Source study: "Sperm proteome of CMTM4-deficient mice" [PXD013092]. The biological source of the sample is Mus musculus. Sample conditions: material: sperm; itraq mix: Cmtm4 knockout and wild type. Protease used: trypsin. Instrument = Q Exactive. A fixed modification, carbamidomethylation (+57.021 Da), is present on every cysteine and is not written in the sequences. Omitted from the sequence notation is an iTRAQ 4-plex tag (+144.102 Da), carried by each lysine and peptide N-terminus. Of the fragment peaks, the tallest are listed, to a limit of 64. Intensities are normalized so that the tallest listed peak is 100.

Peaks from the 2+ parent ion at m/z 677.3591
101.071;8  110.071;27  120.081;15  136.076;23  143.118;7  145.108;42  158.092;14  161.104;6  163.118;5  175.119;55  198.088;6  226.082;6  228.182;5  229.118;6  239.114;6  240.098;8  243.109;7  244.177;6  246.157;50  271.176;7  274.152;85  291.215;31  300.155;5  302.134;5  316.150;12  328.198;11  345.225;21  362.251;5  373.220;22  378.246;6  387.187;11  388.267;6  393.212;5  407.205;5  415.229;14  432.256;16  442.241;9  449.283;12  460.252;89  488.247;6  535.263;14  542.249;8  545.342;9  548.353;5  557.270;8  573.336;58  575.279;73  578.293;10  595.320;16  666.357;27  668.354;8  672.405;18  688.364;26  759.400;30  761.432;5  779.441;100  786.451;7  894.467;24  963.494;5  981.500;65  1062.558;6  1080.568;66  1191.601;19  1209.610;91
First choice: EVSDLAYSGIR
Estimated probability: 99%
Alternative assignments: nothing close
Precursor error: -1.6 ppm
Bond coverage: 9 of 10
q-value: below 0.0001
Protein: Calicin (Ccin, Q8CDE2)
Protein positions: 147-157
Organism: Mus musculus
Marked peaks:
136.076 → imm Y
145.108 → whole tag
158.092 → y1-NH3
175.119 → y1
229.118 → internal DL
246.157 → a1
271.176 → y2-NH3
274.152 → b1
300.155 → internal DLA
302.134 → internal VSD
316.150 → internal SDL
328.198 → y3-NH3
345.225 → y3
373.220 → b2
387.187 → internal SDLA
415.229 → y4-NH3
432.256 → y4
442.241 → b3-H2O
460.252 → b3
557.270 → b4-H2O
575.279 → b4
578.293 → y5-NH3
595.320 → y5
666.357 → y6
668.354 → p-H2O^2+
688.364 → b5
759.400 → b6
761.432 → y7-H2O
779.441 → y7
894.467 → y8
963.494 → y9-H2O
981.500 → y9
1062.558 → y10-H2O
1080.568 → y10